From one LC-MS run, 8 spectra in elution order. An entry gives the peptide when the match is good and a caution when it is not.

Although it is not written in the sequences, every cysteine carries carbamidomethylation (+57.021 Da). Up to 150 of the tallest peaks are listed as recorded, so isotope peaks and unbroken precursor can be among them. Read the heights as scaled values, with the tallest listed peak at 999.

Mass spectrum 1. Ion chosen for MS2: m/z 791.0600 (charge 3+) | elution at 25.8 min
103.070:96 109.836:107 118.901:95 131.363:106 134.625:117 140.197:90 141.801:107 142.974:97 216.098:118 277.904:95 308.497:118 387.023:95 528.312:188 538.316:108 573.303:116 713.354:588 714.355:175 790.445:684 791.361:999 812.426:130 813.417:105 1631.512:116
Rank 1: SGAEEQTSKDSPNKVVPEQPSR with an M+1 precursor
Confidence in the match: tentative
Next best: none
Labelled peaks: 216.098 (b3), 713.354 (y6), 714.355 (y6 isotope), 812.426 (y7)

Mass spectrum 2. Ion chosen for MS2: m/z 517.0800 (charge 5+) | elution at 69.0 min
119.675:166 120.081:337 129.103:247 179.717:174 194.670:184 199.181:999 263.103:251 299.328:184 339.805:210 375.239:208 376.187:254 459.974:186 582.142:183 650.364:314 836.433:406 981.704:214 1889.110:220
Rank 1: LIIDFIPNHTSDKHIWFQLSR with an M+1 precursor
Confidence in the match: tentative
Next best: LIIDFIPN[Deamidated]HTSDKHIWFQLSR (doubtful)
Labelled peaks for the first candidate: 120.081 (immonium F), 199.181 (a2), 263.103 (int(DF)), 375.239 (y3), 376.187 (int(IDF)), 650.364 (y5), 836.433 (y6)

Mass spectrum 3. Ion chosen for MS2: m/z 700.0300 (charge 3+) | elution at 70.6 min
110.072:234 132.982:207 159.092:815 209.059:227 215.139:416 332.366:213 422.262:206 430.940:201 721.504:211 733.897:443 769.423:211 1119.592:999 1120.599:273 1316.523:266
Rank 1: ELWMAPLHPFLLQCVSR with an M+1 precursor
Confidence in the match: tentative
Next best: none
Labelled peaks: 110.072 (immonium H), 159.092 (immonium W), 215.139 (a2), 733.897 (y12 2+), 769.423 (y13 2+), 1119.592 (y9), 1120.599 (y9 isotope)

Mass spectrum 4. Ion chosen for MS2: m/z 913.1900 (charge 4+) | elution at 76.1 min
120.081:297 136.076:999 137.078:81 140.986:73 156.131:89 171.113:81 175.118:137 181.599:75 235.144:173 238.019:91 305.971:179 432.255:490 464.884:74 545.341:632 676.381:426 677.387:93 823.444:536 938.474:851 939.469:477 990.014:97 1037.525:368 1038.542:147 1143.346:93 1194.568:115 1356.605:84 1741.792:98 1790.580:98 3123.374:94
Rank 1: LGLPSRDYYECTGIYKEACTAYVDFMISVAR with an M+1 precursor
Confidence in the match: fairly confident
Next best: none
Labelled peaks: 120.081 (immonium F), 136.076 (immonium Y), 137.078 (immonium Y isotope), 171.113 (b2), 175.118 (y1), 432.255 (y4), 545.341 (y5), 676.381 (y6), 677.387 (y6 isotope), 823.444 (y7), 938.474 (y8), 939.469 (y8 isotope), 1037.525 (y9), 1194.568 (b10)

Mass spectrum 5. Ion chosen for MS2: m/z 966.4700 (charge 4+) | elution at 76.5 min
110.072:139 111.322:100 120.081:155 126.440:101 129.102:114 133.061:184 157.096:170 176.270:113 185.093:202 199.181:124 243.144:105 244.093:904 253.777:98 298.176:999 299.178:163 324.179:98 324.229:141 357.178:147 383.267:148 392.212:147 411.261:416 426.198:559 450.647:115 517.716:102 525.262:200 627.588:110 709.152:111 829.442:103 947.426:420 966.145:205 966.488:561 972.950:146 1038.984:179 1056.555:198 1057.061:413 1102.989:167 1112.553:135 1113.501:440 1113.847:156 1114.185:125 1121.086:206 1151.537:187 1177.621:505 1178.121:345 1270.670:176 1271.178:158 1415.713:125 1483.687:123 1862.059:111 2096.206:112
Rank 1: SPLIIFADCDLNKAVQMGMSSVFFNKGENCIAAGR with an M+2 precursor
Confidence in the match: doubtful
Next best: SPLIIFADCDLNKAVQ[Deamidated]MGMSSVFFNKGENCIAAGR with an M+1 precursor (doubtful); SPLIIFADCDLN[Deamidated]KAVQMGMSSVFFNKGENCIAAGR with an M+1 precursor (doubtful)
Labelled peaks for the first candidate: 120.081 (immonium F), 157.096 (a2), 185.093 (b2), 298.176 (b3), 299.178 (b3 isotope), 324.229 (int(PLI)), 383.267 (a4), 411.261 (b4), 829.442 (b15 2+), 947.426 (y9), 972.950 (y18 2+), 1483.687 (y13)

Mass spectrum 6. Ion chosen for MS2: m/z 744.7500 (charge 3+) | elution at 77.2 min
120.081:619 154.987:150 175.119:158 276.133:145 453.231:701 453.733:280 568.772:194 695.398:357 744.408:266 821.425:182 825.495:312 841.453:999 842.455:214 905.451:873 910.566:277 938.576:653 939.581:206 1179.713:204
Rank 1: GRLNLLTGLLQFPPELM[Oxidation]FR with an M+1 precursor
Confidence in the match: leaning
Next best: GRLNLLTGLLQFP[Oxidation]PELMFR with an M+1 precursor (doubtful); GRLNLLTGLLQFPP[Oxidation]ELMFR with an M+1 precursor (doubtful)
Labelled peaks for the first candidate: 120.081 (immonium F), 175.119 (y1), 276.133 (int(QF)), 453.231 (y7 2+), 453.733 (y7 2+ isotope), 744.408 (y6-CH4SO), 825.495 (b8), 841.453 (y7-CH4SO), 842.455 (y7-CH4SO isotope), 905.451 (y7), 938.576 (b9), 939.581 (b9 isotope), 1179.713 (b11)

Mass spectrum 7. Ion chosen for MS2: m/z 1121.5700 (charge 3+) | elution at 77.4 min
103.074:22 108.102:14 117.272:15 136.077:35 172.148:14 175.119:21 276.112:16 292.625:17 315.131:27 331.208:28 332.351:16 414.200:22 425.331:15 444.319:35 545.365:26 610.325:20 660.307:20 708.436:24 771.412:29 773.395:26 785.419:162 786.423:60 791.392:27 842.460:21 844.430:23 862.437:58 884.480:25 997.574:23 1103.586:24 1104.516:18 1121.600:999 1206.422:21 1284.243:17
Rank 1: RLMVVGDAPESIQFVLDEDSYLVPELDGVR with an M+1 precursor
Confidence in the match: tentative
Next best: none
Labelled peaks: 136.077 (immonium Y), 175.119 (y1), 331.208 (y3), 771.412 (b7), 785.419 (y7), 786.423 (y7 isotope), 842.460 (b8), 884.480 (y8), 997.574 (y9)

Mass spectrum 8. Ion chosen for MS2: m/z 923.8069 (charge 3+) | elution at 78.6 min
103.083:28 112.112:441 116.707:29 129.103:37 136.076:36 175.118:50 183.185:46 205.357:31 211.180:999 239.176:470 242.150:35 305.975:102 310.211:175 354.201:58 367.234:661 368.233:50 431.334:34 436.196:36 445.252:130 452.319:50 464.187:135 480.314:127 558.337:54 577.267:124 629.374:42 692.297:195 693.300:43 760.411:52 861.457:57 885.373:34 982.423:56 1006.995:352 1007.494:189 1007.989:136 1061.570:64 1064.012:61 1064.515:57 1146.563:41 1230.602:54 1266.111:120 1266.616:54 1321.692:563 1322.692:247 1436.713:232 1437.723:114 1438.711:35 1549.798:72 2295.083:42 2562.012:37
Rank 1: [Delta:H(2)C(2)]-VLAGLYNPGDGHIDPYSLTMALAAGAR
Confidence in the match: fairly confident
Next best: none
Labelled peaks: 136.076 (immonium Y), 175.118 (y1), 211.180 (a2), 239.176 (b2), 242.150 (int(LAG)), 310.211 (b3), 367.234 (b4), 445.252 (y5), 452.319 (a5), 464.187 (int(PGDGH)), 480.314 (b5), 558.337 (y6), 577.267 (int(PGDGHI)), 629.374 (y7), 760.411 (y8), 861.457 (y9), 1006.995 (y20 2+), 1007.494 (y20 2+ isotope), 1007.989 (y20 2+ 2nd isotope), 1061.570 (y11), 1064.012 (y21 2+), 1064.515 (y21 2+ isotope), 1230.602 (y24 2+), 1266.111 (y25 2+), 1266.616 (y25 2+ isotope), 1321.692 (y13), 1322.692 (y13 isotope), 1436.713 (y14), 1437.723 (y14 isotope), 1549.798 (y15)

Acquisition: The sample derives from Homo sapiens. The enzyme used for digestion was trypsin. Analysis was carried out on Q Exactive HF.